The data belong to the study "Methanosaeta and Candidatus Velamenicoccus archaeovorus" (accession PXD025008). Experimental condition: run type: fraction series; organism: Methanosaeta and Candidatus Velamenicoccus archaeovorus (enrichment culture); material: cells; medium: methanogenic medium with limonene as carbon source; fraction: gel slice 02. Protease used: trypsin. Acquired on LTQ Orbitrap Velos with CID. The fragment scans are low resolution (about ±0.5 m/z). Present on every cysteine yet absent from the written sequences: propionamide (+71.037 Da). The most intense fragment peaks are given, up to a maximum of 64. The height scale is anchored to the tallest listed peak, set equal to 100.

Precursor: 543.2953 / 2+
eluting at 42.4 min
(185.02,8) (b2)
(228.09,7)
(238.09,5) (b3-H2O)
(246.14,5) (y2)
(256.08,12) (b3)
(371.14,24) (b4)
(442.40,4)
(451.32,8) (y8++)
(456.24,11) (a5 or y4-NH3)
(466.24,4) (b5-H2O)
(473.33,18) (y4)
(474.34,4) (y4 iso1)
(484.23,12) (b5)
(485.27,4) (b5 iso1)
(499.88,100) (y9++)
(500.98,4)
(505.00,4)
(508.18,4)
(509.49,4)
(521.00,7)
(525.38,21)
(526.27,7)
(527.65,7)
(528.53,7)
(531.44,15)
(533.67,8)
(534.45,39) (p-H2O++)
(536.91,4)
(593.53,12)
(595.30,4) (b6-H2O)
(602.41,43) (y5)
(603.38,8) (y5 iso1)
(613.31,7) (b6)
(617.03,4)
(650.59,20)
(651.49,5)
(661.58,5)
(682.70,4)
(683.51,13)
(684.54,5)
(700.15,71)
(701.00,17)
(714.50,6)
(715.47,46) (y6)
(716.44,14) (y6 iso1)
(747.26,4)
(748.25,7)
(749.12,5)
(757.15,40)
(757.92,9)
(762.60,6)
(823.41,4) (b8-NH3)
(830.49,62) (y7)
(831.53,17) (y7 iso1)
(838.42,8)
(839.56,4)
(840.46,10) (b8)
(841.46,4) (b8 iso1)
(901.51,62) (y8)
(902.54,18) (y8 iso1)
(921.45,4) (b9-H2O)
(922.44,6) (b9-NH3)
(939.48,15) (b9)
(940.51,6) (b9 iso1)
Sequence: SPADLENIVK
ID confidence: firm, 99%
Chemical formula: C47H80N12O17; Monoisotopic mass: 1084.5764 Da; Share of listed intensity explained: 62%; Backbone bonds with an ion: 8 of 9; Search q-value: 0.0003; Measured neutral mass: 1084.576 Da